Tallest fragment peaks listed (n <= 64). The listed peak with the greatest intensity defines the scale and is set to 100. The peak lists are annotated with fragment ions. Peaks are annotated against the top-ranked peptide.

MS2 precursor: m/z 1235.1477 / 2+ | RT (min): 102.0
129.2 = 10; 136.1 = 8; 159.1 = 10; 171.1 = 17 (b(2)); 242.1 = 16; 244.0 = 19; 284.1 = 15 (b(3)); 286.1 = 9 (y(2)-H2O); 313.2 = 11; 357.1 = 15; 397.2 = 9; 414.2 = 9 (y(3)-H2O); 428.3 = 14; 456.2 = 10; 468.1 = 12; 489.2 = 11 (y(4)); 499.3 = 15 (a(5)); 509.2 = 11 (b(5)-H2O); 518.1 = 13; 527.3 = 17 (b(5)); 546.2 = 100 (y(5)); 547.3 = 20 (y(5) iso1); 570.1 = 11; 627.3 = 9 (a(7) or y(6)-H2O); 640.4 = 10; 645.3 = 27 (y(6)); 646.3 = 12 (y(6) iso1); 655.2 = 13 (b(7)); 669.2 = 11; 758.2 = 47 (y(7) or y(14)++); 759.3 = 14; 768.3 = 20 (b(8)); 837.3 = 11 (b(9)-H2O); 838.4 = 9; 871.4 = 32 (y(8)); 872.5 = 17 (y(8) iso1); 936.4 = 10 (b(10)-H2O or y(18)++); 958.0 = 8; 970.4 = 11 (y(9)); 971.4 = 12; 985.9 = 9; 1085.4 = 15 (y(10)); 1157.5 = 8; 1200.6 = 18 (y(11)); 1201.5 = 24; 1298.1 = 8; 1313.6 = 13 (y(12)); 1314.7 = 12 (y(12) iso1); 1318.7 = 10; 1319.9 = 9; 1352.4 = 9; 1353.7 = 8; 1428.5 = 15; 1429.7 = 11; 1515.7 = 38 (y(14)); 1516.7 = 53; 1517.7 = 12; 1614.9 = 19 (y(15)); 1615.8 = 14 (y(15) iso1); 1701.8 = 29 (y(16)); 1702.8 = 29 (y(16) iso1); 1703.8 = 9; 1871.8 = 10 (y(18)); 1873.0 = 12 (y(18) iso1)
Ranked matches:
  VALQDAGLSVSDIDDVILVGGQT[Formyl]R 85%
  other 15%
Modifications: formylation on T23
Precursor mass error: +2.0 ppm
Share of listed intensity explained: 61%
Bonds covered: 16 of 23
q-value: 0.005
Measured neutral mass: 2468.281 Da
Order not fixed by the main ion series: V1-A2, Q4-D5, S11-D12, G21-R24

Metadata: Proteolysis was carried out with trypsin. MS/MS on Orbitrap Fusion, fragmentation by HCD. MS2 resolution: low (0.5 m/z tolerance).